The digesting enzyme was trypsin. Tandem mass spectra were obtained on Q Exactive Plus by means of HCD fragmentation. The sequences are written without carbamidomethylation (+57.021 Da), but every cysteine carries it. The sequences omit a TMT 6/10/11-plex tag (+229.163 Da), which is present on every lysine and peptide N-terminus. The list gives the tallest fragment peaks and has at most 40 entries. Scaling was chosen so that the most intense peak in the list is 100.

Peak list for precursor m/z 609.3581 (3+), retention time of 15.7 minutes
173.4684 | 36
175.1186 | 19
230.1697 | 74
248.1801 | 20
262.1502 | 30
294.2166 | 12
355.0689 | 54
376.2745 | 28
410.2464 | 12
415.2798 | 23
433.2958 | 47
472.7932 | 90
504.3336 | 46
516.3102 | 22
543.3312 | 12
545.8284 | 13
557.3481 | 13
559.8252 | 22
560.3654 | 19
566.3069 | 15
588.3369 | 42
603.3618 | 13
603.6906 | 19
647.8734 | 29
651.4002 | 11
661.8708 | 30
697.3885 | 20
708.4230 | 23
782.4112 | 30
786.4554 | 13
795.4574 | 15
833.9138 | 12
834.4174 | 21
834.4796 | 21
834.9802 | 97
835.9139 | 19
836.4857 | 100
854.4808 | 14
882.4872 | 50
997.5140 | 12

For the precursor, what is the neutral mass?
First m/z − 1.00728, then × 3: 1825.052 Da.

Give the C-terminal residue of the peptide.
Lysine, written K.

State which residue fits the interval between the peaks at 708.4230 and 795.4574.
Peak-to-peak difference 87.0344; matches serine (S), residue mass 87.0320.

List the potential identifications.
KIEDSSGFAGK (99%)

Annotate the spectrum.
cleaved tag	230.1697
b1++	294.2166
y1	376.2745
b3++	415.2798
y2	433.2958
b4++	472.7932
y3	504.3336
b5++	516.3102
b6++	559.8252
b7++	588.3369
y4	651.4002
b8++	661.8708
b9++	697.3885
y5	708.4230
y6	795.4574
y7	882.4872
y8	997.5140